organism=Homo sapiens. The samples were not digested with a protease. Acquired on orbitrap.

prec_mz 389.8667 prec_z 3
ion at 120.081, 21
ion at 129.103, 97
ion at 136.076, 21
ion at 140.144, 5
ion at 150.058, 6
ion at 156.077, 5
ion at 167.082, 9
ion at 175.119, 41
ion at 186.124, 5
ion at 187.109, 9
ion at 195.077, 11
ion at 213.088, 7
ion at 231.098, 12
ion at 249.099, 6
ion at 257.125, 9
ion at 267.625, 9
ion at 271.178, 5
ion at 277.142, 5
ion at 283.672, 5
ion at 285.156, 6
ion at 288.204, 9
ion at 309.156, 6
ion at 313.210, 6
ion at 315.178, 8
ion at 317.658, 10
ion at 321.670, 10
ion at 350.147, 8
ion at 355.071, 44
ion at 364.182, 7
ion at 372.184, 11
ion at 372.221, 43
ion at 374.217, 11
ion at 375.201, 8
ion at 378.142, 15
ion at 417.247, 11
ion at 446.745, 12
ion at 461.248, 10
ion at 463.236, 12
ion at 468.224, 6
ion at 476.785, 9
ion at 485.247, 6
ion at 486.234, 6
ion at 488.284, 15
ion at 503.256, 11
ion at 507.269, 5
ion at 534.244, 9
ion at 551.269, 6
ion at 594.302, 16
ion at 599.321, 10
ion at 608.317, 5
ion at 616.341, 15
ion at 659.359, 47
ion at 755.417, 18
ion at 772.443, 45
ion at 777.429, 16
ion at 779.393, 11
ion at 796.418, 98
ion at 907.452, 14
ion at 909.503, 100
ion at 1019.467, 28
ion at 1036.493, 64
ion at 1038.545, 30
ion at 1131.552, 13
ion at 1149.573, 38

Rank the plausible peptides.
EEHRQAERL, probability 0.99

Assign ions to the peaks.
{"231.10": "a2+", "267.63": "b4-H2O++", "271.18": "y2-NH3+", "288.20": "y2+", "378.14": "b3-H2O+", "417.25": "y3+", "446.75": "y7-NH3++", "485.25": "internal RQAE", "488.28": "y4+", "534.24": "b4-H2O+", "551.27": "internal EHRQ", "599.32": "y5-NH3+", "616.34": "y5+", "755.42": "y6-NH3+", "772.44": "y6+", "909.50": "y7+", "1019.47": "b8-NH3+", "1036.49": "b8+", "1038.55": "y8+"}